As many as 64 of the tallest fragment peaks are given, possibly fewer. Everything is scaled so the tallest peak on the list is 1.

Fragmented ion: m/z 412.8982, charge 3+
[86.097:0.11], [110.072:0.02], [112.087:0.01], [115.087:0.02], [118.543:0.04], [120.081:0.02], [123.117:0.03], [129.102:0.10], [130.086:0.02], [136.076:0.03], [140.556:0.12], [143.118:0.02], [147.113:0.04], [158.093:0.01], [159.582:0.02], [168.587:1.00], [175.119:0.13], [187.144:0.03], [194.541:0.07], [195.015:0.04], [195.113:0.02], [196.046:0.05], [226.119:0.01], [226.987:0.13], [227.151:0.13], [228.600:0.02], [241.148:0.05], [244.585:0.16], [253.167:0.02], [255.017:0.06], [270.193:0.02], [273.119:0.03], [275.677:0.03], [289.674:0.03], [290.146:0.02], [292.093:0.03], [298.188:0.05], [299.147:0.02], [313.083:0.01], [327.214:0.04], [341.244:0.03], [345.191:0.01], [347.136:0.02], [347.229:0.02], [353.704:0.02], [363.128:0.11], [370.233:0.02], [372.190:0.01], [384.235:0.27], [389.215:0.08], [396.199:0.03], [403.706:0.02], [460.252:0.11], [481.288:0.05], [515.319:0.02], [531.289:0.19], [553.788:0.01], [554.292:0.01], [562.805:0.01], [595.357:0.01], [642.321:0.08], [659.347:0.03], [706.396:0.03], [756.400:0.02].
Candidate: IRNPPQAAVDR [high]
Monoisotopic mass: 1235.6735 Da | Precursor error: -0.6 ppm | Matched intensity: 35% | Bonds covered: 9 of 10 | Taxon: Ectocarpus siliculosus | Precursor neutral mass: 1235.673 Da
Fragment ions: 86.097 is immonium L/I; 112.087 is immonium R-NH3; 158.093 is y1-NH3; 175.119 is y1; 195.113 is y3^2; 241.148 is b4^2; 253.167 is b2-NH3; 270.193 is b2; 273.119 is y2-NH3; 289.674 is b5^2; 290.146 is y2; 345.191 is b6-NH3^2; 353.704 is b6^2; 372.190 is y3-NH3; 384.235 is b3; 389.215 is y3; 460.252 is y4; 481.288 is b4; 531.289 is y5; 553.788 is y10-NH3^2; 554.292 is y10-NH3^2 isotope; 642.321 is y6-NH3; 659.347 is y6; 706.396 is b6; 756.400 is y7

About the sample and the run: The biological material was derived from Ectocarpus siliculosus. Recorded for this sample: strain: Ec32; material: histones from isolated nuclei; extract: acid-extracted histones, SDS-PAGE gel band, protease digest. Digest: trypsin. Peptides were fragmented with HCD and the spectra were recorded on Q Exactive HF-X.